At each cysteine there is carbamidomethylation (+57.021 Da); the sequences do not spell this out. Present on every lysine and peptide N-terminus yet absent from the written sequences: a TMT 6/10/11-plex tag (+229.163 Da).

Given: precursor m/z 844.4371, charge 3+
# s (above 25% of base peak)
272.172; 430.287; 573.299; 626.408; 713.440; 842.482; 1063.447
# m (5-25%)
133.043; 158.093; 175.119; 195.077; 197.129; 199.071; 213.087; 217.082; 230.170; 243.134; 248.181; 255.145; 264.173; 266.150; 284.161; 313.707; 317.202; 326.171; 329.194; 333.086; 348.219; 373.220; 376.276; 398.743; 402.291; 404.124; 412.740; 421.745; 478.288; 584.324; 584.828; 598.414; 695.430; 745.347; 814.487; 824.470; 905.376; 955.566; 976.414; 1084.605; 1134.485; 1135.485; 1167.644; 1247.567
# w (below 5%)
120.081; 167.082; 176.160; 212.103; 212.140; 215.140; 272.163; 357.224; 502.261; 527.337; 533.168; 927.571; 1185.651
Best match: SLPVSELETVIASACGDAETPR
Estimated confidence: 99%
PTMs: only the fixed ones
Formula: C104[13C]4H180N27[15N]O39S
Calculated mass: 2530.2788 Da
Precursor mass error: +4.2 ppm
Intensity explained: 78%
Protein's organism: Mus musculus
Observed mass: 2530.289 Da
Assignments: y1+ (175.119), y2+ (272.172), y3+ (373.220), y4+ (502.261), y5+ (573.299), y7+ (745.347), y8+ (905.376), y9+ (976.414), y10+ (1063.447), y11+ (1134.485), y12+ (1247.567), b1+ (317.202), b2+ (430.287), b3+ (527.337), b4+ (626.408), b5+ (713.440), b6+ (842.482), b7+ (955.566), b8+ (1084.605), b9+ (1185.651), y1-NH3+ (158.093), y2-NH3+ (255.145), b5-H2O+ (695.430), b6-H2O+ (824.470), b9-H2O+ (1167.644), a2+ (402.291), a4+ (598.414), a6+ (814.487), a7+ (927.571), int(PV) (197.129), int(SE-H2O) (199.071), int(EL-CO) (215.140), int(SE) (217.082), int(EL) (243.134), int(PVS-H2O) (266.150), int(IAS) (272.163), int(PVS) (284.161), int(CGD) (333.086), int(ACGD) (404.124), imm(C(cam)) (133.043), whole tag (230.170), y11+ 13C (1135.485)

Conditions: Sample source (organism): Mus musculus. Recorded for this sample: material: spinal cord, Triton X-100 insoluble fraction; extract: 0.5% Triton X-100 insoluble fraction. Peptides were produced with trypsin as the protease. Instrument: Orbitrap Fusion Lumos.